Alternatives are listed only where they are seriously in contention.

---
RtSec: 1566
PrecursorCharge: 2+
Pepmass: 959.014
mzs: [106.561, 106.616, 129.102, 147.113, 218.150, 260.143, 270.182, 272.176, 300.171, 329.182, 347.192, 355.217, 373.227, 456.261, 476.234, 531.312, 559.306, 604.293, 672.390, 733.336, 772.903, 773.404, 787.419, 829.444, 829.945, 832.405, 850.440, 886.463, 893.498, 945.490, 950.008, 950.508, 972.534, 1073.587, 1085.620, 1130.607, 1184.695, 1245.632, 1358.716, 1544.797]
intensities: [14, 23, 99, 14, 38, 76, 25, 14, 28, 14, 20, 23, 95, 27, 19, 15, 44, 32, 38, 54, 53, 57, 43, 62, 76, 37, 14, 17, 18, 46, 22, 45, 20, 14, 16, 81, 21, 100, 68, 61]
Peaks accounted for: 147.113 -> y1 +K | 218.150 -> y2 +A | 347.192 -> y3 +E | 476.234 -> y4 +E | 604.293 -> y5 +Q | 733.336 -> y6 +E | 832.405 -> y7 +V | 945.490 -> y8 +L | 1073.587 -> y9 +K | 1130.607 -> y10 +G | 1245.632 -> y11 +D | 1358.716 -> y12 +L | 1544.797 -> y13 +W | 772.903 -> y13(2+) | 829.444 -> y14(2+) +I | 893.498 -> y15(2+) +K | 260.143 -> b2 +MK | 373.227 -> b3 +I | 559.306 -> b4 +W | 672.390 -> b5 +L | 787.419 -> b6 +D | 972.534 -> b8 +GK | 1085.620 -> b9 +L | 1184.695 -> b10 +V | 850.440 -> b14(2+) | 129.102 -> y1-18 | 329.182 -> y3-18 | 355.217 -> b3-18 | 531.312 -> a4 | 950.008 -> precursor-18(2+) | 272.176 -> internal IW-28 | 300.171 -> internal IW | 773.404 -> y13(2+) iso1 | 829.945 -> y14(2+) iso1 | 950.508 -> precursor-18(2+) iso1
Top candidate: MKIWLDGKLVEQEEAK
P(correct): 99%
Mods: none | Elemental formula: C86H141N21O26S | Share of listed intensity explained: 93% | Bond coverage: 15 of 15 | Organism: Akkermansia muciniphila | Neutral mass: 1916.013 Da | Stretches of unproven order: none

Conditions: Taxonomy: Akkermansia muciniphila ATCC BAA-835. Conditions of this sample: strain: MucT (ATCC BAA-835); material: cells; medium: basal medium; treatment: vehicle control; time: 21 h. Protease used: trypsin. Setup: Orbitrap Exploris 480, HCD.